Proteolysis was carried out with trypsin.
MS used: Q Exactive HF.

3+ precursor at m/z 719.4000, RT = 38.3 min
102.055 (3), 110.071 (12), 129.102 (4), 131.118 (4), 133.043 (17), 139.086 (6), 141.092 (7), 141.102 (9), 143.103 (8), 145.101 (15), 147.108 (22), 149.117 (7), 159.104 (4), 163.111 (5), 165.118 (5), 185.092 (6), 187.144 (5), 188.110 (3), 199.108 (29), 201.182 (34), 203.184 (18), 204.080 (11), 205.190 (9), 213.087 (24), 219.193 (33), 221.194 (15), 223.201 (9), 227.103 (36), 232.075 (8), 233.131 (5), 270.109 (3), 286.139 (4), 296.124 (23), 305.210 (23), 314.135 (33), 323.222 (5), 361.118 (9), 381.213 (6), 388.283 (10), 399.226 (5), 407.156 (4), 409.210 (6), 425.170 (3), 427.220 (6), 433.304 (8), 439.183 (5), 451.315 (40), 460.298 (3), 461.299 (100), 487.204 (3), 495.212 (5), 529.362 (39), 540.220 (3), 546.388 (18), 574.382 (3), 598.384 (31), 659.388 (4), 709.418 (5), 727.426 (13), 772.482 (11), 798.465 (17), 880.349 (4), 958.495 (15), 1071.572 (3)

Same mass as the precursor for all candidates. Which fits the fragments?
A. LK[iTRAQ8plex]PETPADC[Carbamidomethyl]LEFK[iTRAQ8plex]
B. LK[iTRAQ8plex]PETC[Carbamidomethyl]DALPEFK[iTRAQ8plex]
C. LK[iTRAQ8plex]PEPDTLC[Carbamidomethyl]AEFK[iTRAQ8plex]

Choice C, LK[iTRAQ8plex]PEPDTLC[Carbamidomethyl]AEFK[iTRAQ8plex]. The matched b and y ions number 5 for A, 5 for B and 8 for C.

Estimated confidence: near certain
Annotation: 451.315 (y1), 598.384 (y2), 727.426 (y3), 798.465 (y4), 958.495 (y5), 1071.572 (y6), 546.388 (b2), 772.482 (b4), 433.304 (y1-H2O), 709.418 (y3-H2O), 529.362 (b2-NH3), 296.124 (internal-PDT-H2O), 314.135 (internal-PDT), 361.118 (internal-C[Carbamidomethyl]AE), 427.220 (internal-PDTL), 439.183 (internal-PEPD), 102.055 (Imm-E), 133.043 (Imm-C(cam)), 305.210 (intact tag)